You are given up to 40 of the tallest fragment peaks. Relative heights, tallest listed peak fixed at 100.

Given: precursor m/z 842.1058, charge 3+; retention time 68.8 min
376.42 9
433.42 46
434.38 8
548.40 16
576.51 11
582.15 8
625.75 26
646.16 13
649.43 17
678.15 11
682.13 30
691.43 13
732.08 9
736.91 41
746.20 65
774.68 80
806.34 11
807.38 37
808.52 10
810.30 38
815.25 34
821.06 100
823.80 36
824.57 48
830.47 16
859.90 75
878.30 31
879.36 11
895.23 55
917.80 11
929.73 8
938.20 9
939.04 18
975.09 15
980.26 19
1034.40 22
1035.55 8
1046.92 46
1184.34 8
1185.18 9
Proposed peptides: {"[TMT6plex]-K[TMT6plex]M[Oxidation]ESLYQC[Carbamidomethyl]GFDDTVK[TMT6plex]": "probable"}
Formula: C102[13C]12H181N22[15N]3O34S2; Precursor error: -0.1 ppm; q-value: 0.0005; Protein's organism: Homo sapiens; Residues whose order the peaks leave open: K1-Q7, C8-F10, T13-V14
What each peak is: 859.90 [b10^2+], 975.09 [b12^2+], 691.43 [y4], 678.15 [b7^2+], 806.34 [y5], 917.80 [b11^2+], 576.51 [y3], 376.42 [y1]

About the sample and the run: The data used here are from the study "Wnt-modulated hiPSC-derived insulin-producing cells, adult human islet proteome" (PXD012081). Taxon: Homo sapiens. The sample: run type: fraction series; material: hiPSC-derived pancreatic endocrine cells and adult pancreatic islets (mixed in TMT pool); extract: basic pH reversed-phase peptide fraction. The proteins were cleaved with trypsin. Mass spectrometer Orbitrap Fusion, fragmentation CID. Fragments were measured at unit resolution, so match them within 0.5 m/z.